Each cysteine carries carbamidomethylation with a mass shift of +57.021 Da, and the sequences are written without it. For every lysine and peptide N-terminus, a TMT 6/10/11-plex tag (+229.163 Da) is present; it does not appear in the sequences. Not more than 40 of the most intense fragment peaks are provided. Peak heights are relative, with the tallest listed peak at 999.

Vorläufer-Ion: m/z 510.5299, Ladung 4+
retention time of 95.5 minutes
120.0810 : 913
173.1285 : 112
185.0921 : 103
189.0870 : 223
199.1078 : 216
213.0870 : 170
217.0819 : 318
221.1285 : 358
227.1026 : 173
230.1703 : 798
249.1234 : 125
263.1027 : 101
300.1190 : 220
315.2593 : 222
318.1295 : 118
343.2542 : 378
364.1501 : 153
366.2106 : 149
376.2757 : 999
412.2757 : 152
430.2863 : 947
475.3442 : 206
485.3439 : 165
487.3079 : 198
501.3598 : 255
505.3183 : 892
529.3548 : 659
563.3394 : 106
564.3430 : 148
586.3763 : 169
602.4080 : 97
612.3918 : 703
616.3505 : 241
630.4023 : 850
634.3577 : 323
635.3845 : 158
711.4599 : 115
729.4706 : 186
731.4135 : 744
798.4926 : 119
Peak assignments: F immonium at 120.08, internal DP-CO at 185.09, internal SE-CO at 189.09, internal PE-CO at 199.11, internal DP at 213.09, internal SE at 217.08, internal TF-CO at 221.13, internal PE at 227.10, whole tag at 230.17, internal TF at 249.12, internal FD at 263.10, internal SET-H2O at 300.12, a1 at 315.26, internal SET at 318.13, b1 at 343.25, internal TFD at 364.15, y4 2+ at 366.21, y1 at 376.28, b2-H2O at 412.28, b2 at 430.29, y2-H2O at 487.31, a3 at 501.36, y2 at 505.32, b3 at 529.35, a4 at 602.41, b4-H2O at 612.39, y3-H2O at 616.35, b4 at 630.40, y3 at 634.36, b5-H2O at 711.46, b5 at 729.47, y4 at 731.41, b6-H2O at 798.49
Suggested sequence: ISVTVSETFDPEEK
Assignment confidence: firm, 99%
Runners-up: none close
Elemental formula: C85[13C]8H149N17[15N]2O31; Calculated monoisotopic mass: 2038.0876 Da; Bonds covered: 9 of 13; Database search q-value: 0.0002; Source protein: Mucin-13 (MUC13, Q9H3R2); Protein's organism: Homo sapiens; Measured neutral mass: 2038.090 Da

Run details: The origin of the sample is Homo sapiens. Proteins were cut into peptides with trypsin. Setup: Q Exactive HF, HCD.